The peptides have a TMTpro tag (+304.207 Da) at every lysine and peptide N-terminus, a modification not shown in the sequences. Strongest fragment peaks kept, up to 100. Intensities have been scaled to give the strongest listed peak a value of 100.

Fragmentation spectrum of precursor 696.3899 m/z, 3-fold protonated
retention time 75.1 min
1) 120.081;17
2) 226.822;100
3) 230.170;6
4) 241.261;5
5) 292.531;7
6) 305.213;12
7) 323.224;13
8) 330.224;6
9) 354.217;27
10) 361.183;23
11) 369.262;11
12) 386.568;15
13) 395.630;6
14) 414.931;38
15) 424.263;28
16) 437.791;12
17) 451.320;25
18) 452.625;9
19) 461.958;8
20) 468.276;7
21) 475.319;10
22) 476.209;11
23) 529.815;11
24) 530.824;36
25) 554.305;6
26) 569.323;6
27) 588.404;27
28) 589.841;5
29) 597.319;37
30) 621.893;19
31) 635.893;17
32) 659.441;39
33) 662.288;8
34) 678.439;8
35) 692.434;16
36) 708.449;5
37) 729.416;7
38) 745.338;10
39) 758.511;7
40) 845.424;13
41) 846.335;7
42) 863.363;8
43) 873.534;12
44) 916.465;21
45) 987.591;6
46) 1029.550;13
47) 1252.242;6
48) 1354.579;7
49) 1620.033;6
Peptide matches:
  VAIAVDNALAYQEIHR (99%)
Modified residues: only the fixed ones
Formula: C87[13C]7H152N24[15N]2O27
Calculated monoisotopic mass: 2086.1496 Da
Share of listed intensity explained: 21%
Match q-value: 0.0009
Stretches of unproven order: V1-A2, N7-A8, Y11-Q12, E13-R16
Ions assigned: 305.213 = intact tag; 475.319 = b(2); 554.305 = y(4); 588.404 = b(3); 659.441 = b(4); 758.511 = b(5); 845.424 = y(6); 873.534 = b(6); 916.465 = y(7); 1029.550 = y(8)

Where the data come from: The digest was prepared with trypsin. Run on Orbitrap Fusion Lumos.